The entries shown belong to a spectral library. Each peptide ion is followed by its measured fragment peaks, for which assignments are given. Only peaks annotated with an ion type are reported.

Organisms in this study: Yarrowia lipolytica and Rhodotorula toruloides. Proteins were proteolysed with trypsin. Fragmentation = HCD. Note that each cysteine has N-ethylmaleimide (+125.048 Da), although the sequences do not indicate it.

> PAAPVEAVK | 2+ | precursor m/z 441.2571
129.102	8	y1-H2O
130.086	9	y1-NH3
141.102	64	a2
147.112	21	y1
169.097	94	b2
169.133	7	int. PV-CO
197.128	6	int. PV
201.087	2	int. EA
212.140	1	a3
228.170	1	y2-H2O
240.134	50	b3
246.181	6	y2
268.166	2	int. APV
300.155	3	int. VEA
317.218	14	y3
321.695	13	y6++
326.171	15	int. PVE
337.187	1	b4
339.204	1	int. AAPV
357.214	4	y7++
397.208	36	int. APVE
428.249	2	y4-H2O
436.257	4	b5
446.261	13	y4
496.276	17	int. PVEAV
537.299	1	a6
545.328	5	y5
547.282	1	b6-H2O
565.298	10	b6
608.338	3	a7
618.325	1	b7-H2O
624.371	2	y6-H2O
636.335	14	b7
642.382	100	y6
695.409	3	y7-H2O
713.418	97	y7
735.405	2	b8
784.455	91	y8
P(correct): 99%